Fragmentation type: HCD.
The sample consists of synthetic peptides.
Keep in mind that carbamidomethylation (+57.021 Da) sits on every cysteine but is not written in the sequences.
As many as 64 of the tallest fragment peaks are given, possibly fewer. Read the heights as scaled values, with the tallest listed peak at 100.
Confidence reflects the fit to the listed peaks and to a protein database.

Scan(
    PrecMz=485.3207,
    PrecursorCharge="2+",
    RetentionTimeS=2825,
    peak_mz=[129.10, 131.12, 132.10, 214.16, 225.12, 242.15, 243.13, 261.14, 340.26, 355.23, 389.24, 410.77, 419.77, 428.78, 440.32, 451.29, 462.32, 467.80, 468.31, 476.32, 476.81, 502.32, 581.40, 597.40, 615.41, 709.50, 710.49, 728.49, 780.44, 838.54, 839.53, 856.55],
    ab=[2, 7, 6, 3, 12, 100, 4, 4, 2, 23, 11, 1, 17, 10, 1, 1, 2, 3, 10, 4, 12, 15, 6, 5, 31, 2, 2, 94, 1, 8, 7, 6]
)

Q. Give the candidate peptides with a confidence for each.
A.
1. IQIILKEL (0.99)

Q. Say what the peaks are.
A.
242.15,b2
728.49,y6
615.41,y5
355.23,b3
419.77,b7++
502.32,y4
476.81,prec-NH3++
225.12,b2-NH3
389.24,y3
428.78,y7++
838.54,b7
132.10,y1
856.55,y7
581.40,b5
597.40,y5-H2O
243.13,y2-H2O
261.14,y2
476.32,prec-H2O++
214.16,a2
709.50,b6
340.26,int IIL
410.77,b7-H2O++
451.29,b4-NH3

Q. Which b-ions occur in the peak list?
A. b2, b3, b5, b6 and b7.

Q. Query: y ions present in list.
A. y1, y2, y3, y4, y5, y6 and y7.

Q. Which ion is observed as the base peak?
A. The signal at m/z 242.15 is annotated b2: the first 2 residues (IQ), charge 1+.